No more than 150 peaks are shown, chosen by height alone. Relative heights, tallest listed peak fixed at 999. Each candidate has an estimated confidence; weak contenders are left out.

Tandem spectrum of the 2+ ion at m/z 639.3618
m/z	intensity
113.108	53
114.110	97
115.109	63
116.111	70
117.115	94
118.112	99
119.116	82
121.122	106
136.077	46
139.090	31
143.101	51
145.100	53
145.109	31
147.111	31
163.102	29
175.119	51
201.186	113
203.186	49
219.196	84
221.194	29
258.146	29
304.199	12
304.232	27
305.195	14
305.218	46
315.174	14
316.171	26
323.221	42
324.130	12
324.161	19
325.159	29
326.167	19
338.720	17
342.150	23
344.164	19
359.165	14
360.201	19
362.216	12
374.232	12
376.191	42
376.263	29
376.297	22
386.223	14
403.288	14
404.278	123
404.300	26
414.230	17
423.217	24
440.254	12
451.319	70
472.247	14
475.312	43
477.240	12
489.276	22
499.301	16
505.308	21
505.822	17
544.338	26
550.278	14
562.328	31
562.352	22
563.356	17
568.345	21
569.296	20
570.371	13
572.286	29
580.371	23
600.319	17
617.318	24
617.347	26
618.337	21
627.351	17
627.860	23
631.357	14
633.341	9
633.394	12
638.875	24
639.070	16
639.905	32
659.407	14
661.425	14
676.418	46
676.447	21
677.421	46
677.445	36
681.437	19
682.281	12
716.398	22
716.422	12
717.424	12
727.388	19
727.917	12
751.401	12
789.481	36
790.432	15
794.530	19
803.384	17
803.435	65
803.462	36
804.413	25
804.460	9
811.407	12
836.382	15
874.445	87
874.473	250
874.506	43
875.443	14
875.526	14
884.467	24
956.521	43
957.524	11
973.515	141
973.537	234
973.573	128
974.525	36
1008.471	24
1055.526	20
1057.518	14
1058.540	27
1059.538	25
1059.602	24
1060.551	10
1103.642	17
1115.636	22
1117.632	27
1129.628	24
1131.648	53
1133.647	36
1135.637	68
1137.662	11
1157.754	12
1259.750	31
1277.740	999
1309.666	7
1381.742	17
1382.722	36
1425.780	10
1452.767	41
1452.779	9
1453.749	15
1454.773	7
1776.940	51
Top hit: (+304.21)-VASVQISNR, probability 99%
Modifications: an iTRAQ 8-plex tag on the N-terminus
Chemical formula: C47[13C]7H96N17[15N]O17
Explained intensity: 42%
Cleavages seen: 7 of 8
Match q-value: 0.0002
Residues whose order the peaks leave open: S7-N8
Annotated peaks: 113.108 reporter ion | 114.110 reporter ion | 115.109 reporter ion | 116.111 reporter ion | 117.115 reporter ion | 118.112 reporter ion | 119.116 reporter ion | 121.122 reporter ion | 175.119 y1 | 359.165 y3-NH3 | 376.191 y3 | 404.278 b1 | 472.247 y4-NH3 | 475.312 b2 | 489.276 y4 | 544.338 b3-H2O | 562.352 b3 | 600.319 y5-NH3 | 617.347 y5 | 661.425 b4 | 716.398 y6 | 789.481 b5 | 803.435 y7 | 874.473 y8 | 1103.642 b8 | 1277.740 p

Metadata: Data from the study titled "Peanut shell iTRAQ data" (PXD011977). Biological source: Arachis hypogaea. Sample details: run type: fraction series; material: shell; extract: high-pH reversed-phase peptide fraction; itraq channels: mixed treatment conditions. Digestion of the proteins employed trypsin. Measurements were performed with TripleTOF 5600 as the instrument.